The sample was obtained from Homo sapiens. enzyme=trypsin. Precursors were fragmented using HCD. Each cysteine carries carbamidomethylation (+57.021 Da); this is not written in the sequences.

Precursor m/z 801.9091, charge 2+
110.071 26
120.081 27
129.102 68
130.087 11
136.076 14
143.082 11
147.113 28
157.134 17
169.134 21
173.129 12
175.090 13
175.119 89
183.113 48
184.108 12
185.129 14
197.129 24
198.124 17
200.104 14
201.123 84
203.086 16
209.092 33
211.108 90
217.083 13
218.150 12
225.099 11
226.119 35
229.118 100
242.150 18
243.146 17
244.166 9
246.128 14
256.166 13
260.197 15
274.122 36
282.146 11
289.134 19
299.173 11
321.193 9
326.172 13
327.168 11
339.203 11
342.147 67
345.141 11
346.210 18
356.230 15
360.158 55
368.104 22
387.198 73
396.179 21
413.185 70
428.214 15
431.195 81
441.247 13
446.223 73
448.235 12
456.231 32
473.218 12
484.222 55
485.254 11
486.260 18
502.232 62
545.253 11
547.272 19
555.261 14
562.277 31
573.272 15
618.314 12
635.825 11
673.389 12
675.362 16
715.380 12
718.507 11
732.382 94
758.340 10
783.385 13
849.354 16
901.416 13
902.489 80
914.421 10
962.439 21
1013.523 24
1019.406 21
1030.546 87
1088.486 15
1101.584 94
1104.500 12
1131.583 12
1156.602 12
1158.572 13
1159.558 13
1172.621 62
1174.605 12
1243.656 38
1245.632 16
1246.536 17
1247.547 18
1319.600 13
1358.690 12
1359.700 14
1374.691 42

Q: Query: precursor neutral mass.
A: Subtract 1.00728 from the m/z and multiply the result by 2: 1601.804 Da.

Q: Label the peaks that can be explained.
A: 175.119 = y1; 448.235 = y3; 562.277 = y4; 675.362 = y5; 732.382 = y6; 902.489 = y8; 1030.546 = y9; 1101.584 = y10; 1172.621 = y11; 1243.656 = y12; 1374.691 = y13; 229.118 = b2; 360.158 = b3; 431.195 = b4; 502.232 = b5; 573.272 = b6; 545.253 = y4-NH3; 1013.523 = y9-NH3; 211.108 = b2-H2O; 342.147 = b3-H2O; 413.185 = b4-H2O; 484.222 = b5-H2O; 555.261 = b6-H2O; 201.123 = a2; 143.082 = internal-AA; 175.090 = internal-MA-CO; 200.104 = internal-AQ; 203.086 = internal-MA; 242.150 = internal-AGL; 246.128 = internal-CL-CO; 274.122 = internal-CL; 299.173 = internal-AQV

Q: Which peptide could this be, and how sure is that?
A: (+42.01)-SVMAAAQVAGLNCLR - confident, 99%

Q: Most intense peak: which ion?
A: The annotation at m/z 229.118 is b2, which stands for the first 2 residues (SV), charge 1+.

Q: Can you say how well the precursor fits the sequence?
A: +1.2 ppm, based on a calculated m/z of 801.9082.

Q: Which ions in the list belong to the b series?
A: b2, b3, b4, b5 and b6.

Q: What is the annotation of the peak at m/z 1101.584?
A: Peak at m/z 1101.584, assigned y10: the last 10 residues (AQVAGLNCLR), charge 1+.